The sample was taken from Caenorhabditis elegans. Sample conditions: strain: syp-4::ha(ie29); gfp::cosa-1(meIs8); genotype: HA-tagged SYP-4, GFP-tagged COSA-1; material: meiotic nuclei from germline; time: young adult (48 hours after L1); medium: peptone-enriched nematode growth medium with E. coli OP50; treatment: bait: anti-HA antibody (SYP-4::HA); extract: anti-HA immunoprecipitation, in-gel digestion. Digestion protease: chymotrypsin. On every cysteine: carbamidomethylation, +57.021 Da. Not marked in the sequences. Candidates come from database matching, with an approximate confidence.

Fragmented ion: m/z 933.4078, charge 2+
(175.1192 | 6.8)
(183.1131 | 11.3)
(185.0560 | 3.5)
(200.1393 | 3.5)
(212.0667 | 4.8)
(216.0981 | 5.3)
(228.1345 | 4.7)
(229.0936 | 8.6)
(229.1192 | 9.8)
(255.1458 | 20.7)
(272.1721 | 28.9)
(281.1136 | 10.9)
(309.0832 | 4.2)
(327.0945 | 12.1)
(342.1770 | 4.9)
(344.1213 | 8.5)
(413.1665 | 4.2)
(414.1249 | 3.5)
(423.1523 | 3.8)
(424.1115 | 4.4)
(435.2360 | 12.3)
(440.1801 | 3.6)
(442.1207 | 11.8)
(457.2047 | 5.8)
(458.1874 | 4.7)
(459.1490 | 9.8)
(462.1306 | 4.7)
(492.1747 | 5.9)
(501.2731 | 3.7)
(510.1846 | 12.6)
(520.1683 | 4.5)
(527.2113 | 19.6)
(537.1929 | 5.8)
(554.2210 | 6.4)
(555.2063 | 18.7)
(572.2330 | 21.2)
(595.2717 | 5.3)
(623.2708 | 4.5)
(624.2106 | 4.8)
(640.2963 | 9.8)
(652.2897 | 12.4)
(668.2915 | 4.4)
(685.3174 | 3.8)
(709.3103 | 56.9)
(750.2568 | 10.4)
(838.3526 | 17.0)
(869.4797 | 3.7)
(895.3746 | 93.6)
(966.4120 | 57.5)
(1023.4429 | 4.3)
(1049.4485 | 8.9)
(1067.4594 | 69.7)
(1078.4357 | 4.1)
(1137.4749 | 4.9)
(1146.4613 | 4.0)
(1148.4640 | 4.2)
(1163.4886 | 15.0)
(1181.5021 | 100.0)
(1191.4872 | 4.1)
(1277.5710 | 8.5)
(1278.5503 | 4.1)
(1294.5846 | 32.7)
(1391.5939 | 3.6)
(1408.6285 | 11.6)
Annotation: 175.1192 -> y1, 200.1393 -> internal NL-CO, 216.0981 -> internal NT, 228.1345 -> internal NL, 229.0936 -> internal NN, 229.1192 -> b2, 255.1458 -> y2-NH3, 272.1721 -> y2, 342.1770 -> internal NNL, 344.1213 -> internal DNN, 435.2360 -> y3, 440.1801 -> b4-H2O, 457.2047 -> internal DNNL, 458.1874 -> b4, 459.1490 -> internal DDNN, 554.2210 -> b5-H2O, 555.2063 -> b5-NH3, 572.2330 -> b5, 595.2717 -> y4, 652.2897 -> y5, 668.2915 -> b6-NH3, 685.3174 -> b6, 709.3103 -> y6, 838.3526 -> y7, 895.3746 -> y8, 966.4120 -> y9, 1049.4485 -> y10-H2O, 1067.4594 -> y10, 1163.4886 -> y11-H2O, 1181.5021 -> y11, 1277.5710 -> y12-NH3, 1294.5846 -> y12, 1391.5939 -> y13-NH3, 1408.6285 -> y13
Best candidate: IDDNNLNTAGEGGCYPR
Match confidence: 99%
Chemical formula: C75H116N24O30S
Monoisotopic mass: 1864.8010 Da
Precursor error: +0.0 ppm
Intensity explained: 78%
Bond coverage: 14 of 16
Protein: ATP-dependent RNA helicase glh-1 (glh-1, P34689)
Organism: Caenorhabditis elegans
Cleavage: one end was not made by the enzyme
Order taken from the database: I1-D2, D3-N4